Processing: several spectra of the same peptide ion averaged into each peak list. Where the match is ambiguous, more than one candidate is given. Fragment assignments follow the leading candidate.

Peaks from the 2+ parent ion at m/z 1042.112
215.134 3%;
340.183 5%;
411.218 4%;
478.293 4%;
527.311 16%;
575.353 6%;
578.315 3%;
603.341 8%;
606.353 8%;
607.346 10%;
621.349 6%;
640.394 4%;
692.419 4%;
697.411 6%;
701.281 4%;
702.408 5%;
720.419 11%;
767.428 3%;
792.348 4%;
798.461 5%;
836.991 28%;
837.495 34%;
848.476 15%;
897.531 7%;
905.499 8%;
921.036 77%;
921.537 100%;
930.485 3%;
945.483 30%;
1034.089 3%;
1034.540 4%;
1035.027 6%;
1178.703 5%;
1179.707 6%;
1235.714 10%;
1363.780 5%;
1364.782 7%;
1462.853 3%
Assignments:
y5 527.311
y6 +I 640.394
y7 +G 697.411
y8 +T 798.461
y9 +V 897.531
y12 +PAI 1178.703
y13 +G 1235.714
y14 +Q 1363.780
y15 +V 1462.853
y17^2+ +PL 836.991
y19^2+ +PA 921.036
b3 +EIP 340.183
b4 +A 411.218
b6 +PL 621.349
b7 +V 720.419
b8 +Q 848.476
b9 +G 905.499
b6-H2O 603.341
b7-H2O 702.408
a2 215.134
a7 692.419
PAPLV internal 478.293
PAPLVQ internal 606.353
y17^2+ 13C 837.495
y19^2+ 13C 921.537
y12 13C 1179.707
y14 13C 1364.782
Possible identities:
- EIPAPLVQGPAIVTGIPSPVK: confident
PTMs: none; Monoisotopic mass: 2082.2089 Da; Explained intensity: 84%; Cleavages seen: 12 of 20

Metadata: The material is from Zea mays. The experiment used CID for fragmentation.